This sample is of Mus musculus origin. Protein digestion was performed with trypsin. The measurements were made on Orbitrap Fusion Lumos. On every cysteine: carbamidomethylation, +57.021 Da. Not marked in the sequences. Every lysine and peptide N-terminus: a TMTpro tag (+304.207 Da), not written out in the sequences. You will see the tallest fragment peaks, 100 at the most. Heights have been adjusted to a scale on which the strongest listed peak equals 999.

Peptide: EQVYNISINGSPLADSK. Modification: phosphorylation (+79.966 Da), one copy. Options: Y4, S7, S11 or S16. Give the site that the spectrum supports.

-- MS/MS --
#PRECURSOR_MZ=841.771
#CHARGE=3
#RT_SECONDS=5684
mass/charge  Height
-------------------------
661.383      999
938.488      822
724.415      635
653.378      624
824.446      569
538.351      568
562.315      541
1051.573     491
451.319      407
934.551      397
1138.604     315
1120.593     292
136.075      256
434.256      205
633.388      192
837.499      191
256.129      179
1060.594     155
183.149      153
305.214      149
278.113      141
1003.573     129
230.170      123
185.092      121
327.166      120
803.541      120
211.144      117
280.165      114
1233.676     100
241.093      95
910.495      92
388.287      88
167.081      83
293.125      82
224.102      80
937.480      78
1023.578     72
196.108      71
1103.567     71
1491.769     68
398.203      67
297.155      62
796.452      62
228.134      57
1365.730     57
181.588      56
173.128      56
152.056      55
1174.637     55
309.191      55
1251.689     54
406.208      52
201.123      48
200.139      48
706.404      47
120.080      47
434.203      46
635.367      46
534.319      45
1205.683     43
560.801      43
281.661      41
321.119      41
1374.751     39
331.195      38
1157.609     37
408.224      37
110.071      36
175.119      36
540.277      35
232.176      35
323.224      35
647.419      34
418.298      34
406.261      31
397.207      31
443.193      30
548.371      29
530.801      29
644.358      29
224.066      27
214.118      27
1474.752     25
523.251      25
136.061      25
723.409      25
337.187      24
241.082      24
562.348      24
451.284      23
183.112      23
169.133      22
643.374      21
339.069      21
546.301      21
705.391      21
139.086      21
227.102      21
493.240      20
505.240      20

Take b7 at 1138.604, b8 at 1251.689 and b9 at 1365.730: this evidence fits S11 and not S7. The modification must be on S11, not on S16, to fit y2 at 538.351, y3 at 653.378 and y4 at 724.415. S11 fits b4 at 824.446, b5 at 938.488 and b6 at 1051.573; the alternative, Y4, fails to. The peptide is EQVYNISINGS[Phospho]PLADSK, with the modification on S11.

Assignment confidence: confident, 99%
Identified fragments: y1 451.32, y2 538.35, y3 653.38, y4 724.42, y5 837.50, y6 934.55, b1 434.26, b2 562.32, b3 661.38, b4 824.45, b5 938.49, b6 1051.57, b7 1138.60, b8 1251.69, b9 1365.73, y3-H2O 635.37, y4-H2O 706.40, y7-H3PO4 1003.57, y8-H3PO4 1060.59, y8-H3PO4^2 530.80, y9-H3PO4 1174.64, y11-H3PO4 1374.75, b3-H2O 643.37, b3-NH3 644.36, b7-H2O 1120.59, b8-H2O 1233.68, b11-H3PO4 1491.77, a1 406.26, a2 534.32, a3 633.39, a4 796.45, a5 910.50, a6 1023.58, int(IS-CO) 173.13, int(IS-H2O) 183.11, int(PL-CO) 183.15, int(QV-CO) 200.14, int(IS) 201.12, int(PL) 211.14, int(QV) 228.13, int(YN) 278.11, int(NGS[Phospho]) 339.07, int(PLAD) 397.21, int(QVYN) 505.24, imm Y 136.08, tag ion 305.21